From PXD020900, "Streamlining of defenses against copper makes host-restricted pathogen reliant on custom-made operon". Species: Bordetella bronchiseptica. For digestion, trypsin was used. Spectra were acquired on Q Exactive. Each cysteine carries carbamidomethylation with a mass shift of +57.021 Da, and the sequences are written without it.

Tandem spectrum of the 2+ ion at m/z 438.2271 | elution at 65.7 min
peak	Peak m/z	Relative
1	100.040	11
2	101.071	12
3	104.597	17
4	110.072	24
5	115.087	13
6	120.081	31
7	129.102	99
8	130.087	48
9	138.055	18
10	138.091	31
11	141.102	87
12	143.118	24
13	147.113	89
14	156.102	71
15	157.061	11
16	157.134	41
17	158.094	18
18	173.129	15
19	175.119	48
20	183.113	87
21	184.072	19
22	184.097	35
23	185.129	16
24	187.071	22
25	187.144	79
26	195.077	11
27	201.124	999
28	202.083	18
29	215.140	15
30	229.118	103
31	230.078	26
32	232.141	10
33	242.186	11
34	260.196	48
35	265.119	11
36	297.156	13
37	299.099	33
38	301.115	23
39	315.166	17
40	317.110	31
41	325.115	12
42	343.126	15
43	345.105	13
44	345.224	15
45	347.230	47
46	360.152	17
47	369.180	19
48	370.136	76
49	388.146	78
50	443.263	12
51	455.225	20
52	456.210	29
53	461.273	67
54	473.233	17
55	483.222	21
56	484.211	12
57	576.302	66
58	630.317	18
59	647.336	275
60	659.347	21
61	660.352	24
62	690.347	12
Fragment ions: y1 +K = 147.113, y2 +L = 260.196, y3 +S = 347.230, y4 +N = 461.273, y5 +D = 576.302, y6 +A = 647.336, b2 +DL = 229.118, y1-H2O = 129.102, y1-NH3 = 130.087, y2-H2O = 242.186, y4-H2O = 443.263, y6-NH3 = 630.317, y6-H2O²⁺ = 315.166, a2 = 201.124, int(LA-CO) = 157.134, int(NS-H2O) = 184.072, int(LA) = 185.129, int(AD) = 187.071, int(NS) = 202.083, int(DN) = 230.078, int(DNS-H2O) = 299.099, int(ADN) = 301.115, int(DNS) = 317.110, int(ADNS) = 388.146
Interpretation: DLADNSLK (confident)
Modified residues: none
Molecular formula: C36H62N10O15
Theoretical neutral mass: 874.4396 Da
Error: +0.0 ppm
Cleavages seen: 6 of 7
Protein: Alanine--tRNA ligase (alaS, Q7WHL6)
Taxon: Bordetella bronchiseptica